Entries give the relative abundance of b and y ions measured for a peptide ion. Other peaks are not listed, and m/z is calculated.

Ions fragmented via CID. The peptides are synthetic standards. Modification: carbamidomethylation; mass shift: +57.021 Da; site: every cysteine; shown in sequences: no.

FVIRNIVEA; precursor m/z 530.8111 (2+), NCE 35
219.098: 189 <y2>
247.144: 54 <b2>
258.668: 2 <b4^2>
318.166: 73 <y3>
360.228: 14 <b3>
372.232: 15 <b6^2>
407.743: 116 <y7^2>
421.766: 138 <b7^2>
431.250: 19 <y4>
457.277: 30 <y8^2>
486.287: 1000 <b8^2>
516.329: 898 <b4>
545.293: 5 <y5>
630.372: 8 <b5>
701.394: 13 <y6>
743.456: 146 <b6>
814.478: 104 <y7>
842.525: 685 <b7>
913.547: 5 <y8>
971.567: 22 <b8>

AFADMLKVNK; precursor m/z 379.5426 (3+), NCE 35
131.081: 1 <y2^2>
147.113: 2 <y1>
180.616: 1 <y3^2>
219.113: 107 <b2>
244.663: 2 <y4^2>
261.156: 2 <y2>
290.150: 5 <b3>
301.205: 2 <y5^2>
360.224: 5 <y3>
366.725: 31 <y6^2>
389.202: 1 <b7^2>
405.177: 4 <b4>
424.239: 29 <y7^2>
438.736: 1 <b8^2>
459.758: 1000 <y8^2>
488.319: 4 <y4>
533.292: 227 <y9^2>
536.217: 1 <b5>
601.403: 2 <y5>
649.301: 1 <b6>
732.444: 2 <y6>
777.396: 1 <b7>
847.471: 1 <y7>
876.465: 1 <b8>

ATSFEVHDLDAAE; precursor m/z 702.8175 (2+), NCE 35
219.098: 77 <y2>
260.124: 1 <b3>
290.135: 34 <y3>
405.162: 41 <y4>
407.193: 3 <b4>
435.204: 1 <y8^2>
444.198: 1 <b8^2>
499.725: 2 <y9^2>
518.246: 21 <y5>
536.235: 28 <b5>
558.254: 87 <b10^2>
573.259: 19 <y10^2>
593.772: 664 <b11^2>
616.775: 82 <y11^2>
629.291: 1000 <b12^2>
633.273: 12 <y6>
635.304: 29 <b6>
667.299: 10 <y12^2>
770.332: 82 <y7>
772.362: 33 <b7>
869.400: 56 <y8>
887.389: 18 <b8>
998.443: 43 <y9>
1000.473: 151 <b9>
1115.500: 192 <b10>
1145.511: 27 <y10>
1186.537: 448 <b11>
1232.543: 35 <y11>
1257.575: 249 <b12>

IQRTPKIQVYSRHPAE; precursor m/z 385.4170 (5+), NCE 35
148.060: 214 <y1>
199.629: 16 <b3^2>
203.775: 1 <y5^3>
219.098: 21 <y2>
227.108: 15 <y4^2>
232.786: 2 <y6^3>
242.150: 15 <b2>
242.154: 15 <b6^3>
250.153: 29 <b4^2>
279.848: 10 <b7^3>
287.140: 9 <y7^3>
305.159: 4 <y5^2>
316.150: 205 <y3>
320.163: 9 <y8^3>
322.535: 38 <b8^3>
348.675: 45 <y6^2>
355.557: 12 <b9^3>
362.727: 57 <b6^2>
362.849: 57 <y9^3>
398.251: 93 <b3>
400.544: 27 <y10^3>
409.912: 172 <b10^3>
419.269: 23 <b7^2>
430.206: 119 <y7^2>
443.242: 18 <y11^3>
475.593: 171 <y12^3>
479.741: 98 <y8^2>
483.298: 130 <b8^2>
490.956: 169 <b12^3>
499.299: 240 <b4>
509.276: 39 <y13^3>
532.832: 75 <b9^2>
536.642: 1000 <b13^3>
561.309: 6 <y14^3>
568.993: 28 <b14^3>
592.672: 5 <b15^3>
596.352: 5 <b5>
600.312: 17 <y10^2>
609.310: 2 <y5>
614.364: 9 <b10^2>
664.359: 3 <y11^2>
696.342: 7 <y6>
724.446: 6 <b6>
735.931: 20 <b12^2>
804.460: 4 <b13^2>
837.531: 4 <b7>
859.406: 2 <y7>
958.474: 1 <y8>

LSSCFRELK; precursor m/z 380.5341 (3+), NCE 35
147.113: 42 <y1>
195.123: 8 <y3^2>
201.123: 155 <b2>
260.197: 95 <y2>
273.174: 14 <y4^2>
288.155: 32 <b3>
389.239: 10 <y3>
426.723: 28 <y6^2>
440.703: 131 <b7^2>
448.186: 22 <b4>
470.239: 775 <y7^2>
497.245: 13 <b8^2>
513.755: 1000 <y8^2>
545.341: 9 <y4>
595.254: 6 <b5>
692.409: 1 <y5>
751.356: 1 <b6>
880.398: 8 <b7>

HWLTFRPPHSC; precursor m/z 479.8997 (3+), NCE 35
179.048: 165 <y1>
202.073: 20 <y3^2>
219.118: 71 <b3^2>
266.081: 354 <y2>
299.126: 27 <y5^2>
324.146: 286 <b2>
343.176: 108 <b5^2>
377.177: 101 <y6^2>
403.139: 51 <y3>
421.227: 577 <b6^2>
437.230: 216 <b3>
469.753: 127 <b7^2>
500.192: 117 <y4>
501.235: 163 <y8^2>
518.280: 150 <b8^2>
538.277: 39 <b4>
557.777: 389 <y9^2>
586.809: 1000 <b9^2>
597.245: 258 <y5>
630.325: 458 <b10^2>
650.816: 646 <y10^2>
685.346: 47 <b5>
753.346: 50 <y6>
841.447: 49 <b6>
900.414: 20 <y7>
938.500: 5 <b7>
1001.462: 41 <y8>
1035.552: 16 <b8>

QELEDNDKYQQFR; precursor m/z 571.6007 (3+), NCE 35
175.119: 12 <y1>
258.108: 31 <b2>
289.656: 17 <y4^2>
322.187: 42 <y2>
371.188: 116 <y5^2>
371.193: 116 <b3>
435.235: 103 <y6^2>
450.246: 168 <y3>
492.749: 73 <y7^2>
500.235: 21 <b4>
549.770: 421 <y8^2>
568.249: 2 <b9^2>
578.305: 92 <y4>
607.283: 1000 <y9^2>
615.262: 20 <b5>
671.805: 709 <y10^2>
696.307: 2 <b11^2>
728.347: 415 <y11^2>
729.305: 85 <b6>
741.368: 77 <y5>
769.842: 8 <b12^2>
844.332: 17 <b7>
869.463: 2 <y6>
972.427: 3 <b8>
984.490: 1 <y7>
1135.490: 4 <b9>
1213.560: 1 <y9>

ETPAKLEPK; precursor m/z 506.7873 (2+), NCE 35
147.113: 4 <y1>
231.098: 48 <b2>
243.650: 3 <y4^2>
244.166: 336 <y2>
307.697: 2 <y5^2>
328.150: 1 <b3>
373.208: 15 <y3>
385.208: 1 <b7^2>
391.742: 1000 <y7^2>
399.187: 7 <b4>
433.735: 13 <b8^2>
442.266: 303 <y8^2>
486.292: 47 <y4>
527.282: 5 <b5>
614.387: 25 <y5>
640.366: 15 <b6>
685.424: 17 <y6>
769.409: 268 <b7>
782.477: 323 <y7>
866.462: 9 <b8>
883.525: 1 <y8>

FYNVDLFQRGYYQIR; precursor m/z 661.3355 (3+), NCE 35
288.203: 5 <y2>
290.166: 1 <y4^2>
311.139: 84 <b2>
371.698: 1 <y5^2>
400.208: 1 <y6^2>
416.262: 11 <y3>
425.182: 65 <b3>
478.259: 29 <y7^2>
524.250: 46 <b4>
542.288: 44 <y8^2>
579.325: 50 <y4>
592.298: 23 <b9^2>
615.823: 139 <y9^2>
620.809: 21 <b10^2>
639.277: 39 <b5>
672.365: 100 <y10^2>
702.341: 18 <b11^2>
729.878: 393 <y11^2>
742.388: 14 <y5>
752.361: 18 <b6>
779.412: 214 <y12^2>
783.872: 11 <b12^2>
799.410: 28 <y6>
836.434: 1000 <y13^2>
899.430: 7 <b7>
917.965: 86 <y14^2>
1027.488: 8 <b8>
1183.589: 1 <b9>
1240.611: 1 <b10>
1403.674: 1 <b11>
1671.860: 1 <y13>